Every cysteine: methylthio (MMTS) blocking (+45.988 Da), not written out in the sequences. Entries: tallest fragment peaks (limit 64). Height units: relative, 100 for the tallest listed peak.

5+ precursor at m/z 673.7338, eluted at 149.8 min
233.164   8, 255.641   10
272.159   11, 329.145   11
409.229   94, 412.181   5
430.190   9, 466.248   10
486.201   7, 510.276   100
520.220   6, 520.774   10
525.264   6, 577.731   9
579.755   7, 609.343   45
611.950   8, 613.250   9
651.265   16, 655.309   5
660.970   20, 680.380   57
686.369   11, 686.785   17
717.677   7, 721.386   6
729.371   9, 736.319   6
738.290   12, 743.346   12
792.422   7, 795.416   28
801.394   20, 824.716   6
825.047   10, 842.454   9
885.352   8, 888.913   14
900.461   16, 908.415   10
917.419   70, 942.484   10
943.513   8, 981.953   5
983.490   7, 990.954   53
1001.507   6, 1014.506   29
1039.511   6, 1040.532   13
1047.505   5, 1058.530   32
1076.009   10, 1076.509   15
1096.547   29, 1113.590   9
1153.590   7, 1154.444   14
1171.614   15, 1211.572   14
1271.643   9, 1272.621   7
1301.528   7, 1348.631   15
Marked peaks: 510.28 = y4 | 409.23 = y3 | 917.42 = y17++ | 680.38 = y6 | 990.95 = y18++ | 609.34 = y5 | 1096.55 = y10 | 1014.51 = b9 | 795.42 = y7 | 660.97 = y18+++ | 1348.63 = y12 | 1076.51 = y20++ isotope | 888.91 = y16++ | 1211.57 = y11 | 743.35 = y13++ | 329.15 = b3 | 272.16 = internal TGL | 908.42 = y17-H2O++ | 1076.01 = y20++ | 255.64 = y4++ | 942.48 = y8 | 430.19 = b4 | 1271.64 = b12 | 611.95 = y17+++ | 717.68 = y20+++ | 525.26 = b5-H2O | 1047.51 = y19++ | 412.18 = b4-H2O | 981.95 = y18-H2O++
Best candidate: NVDTIDKLDVTGLFGGSFHHDGPFDAVTPHR
Confidence in the match: secure, 99%
Modified residues: none | Monoisotopic mass: 3363.6273 Da | Precursor mass error: +1.6 ppm | Intensity explained: 67% | Protein match: Protein PAL1 (PAL1, Q05518) | Residues: 234-264

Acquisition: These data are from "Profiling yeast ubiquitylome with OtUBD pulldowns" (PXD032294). The analysed material came from Saccharomyces cerevisiae. Conditions of this sample: material: whole cell lysate, affinity pulldown eluate; medium: YPD; time: mid-exponential phase. For digestion, trypsin was used. Data acquired on Q Exactive.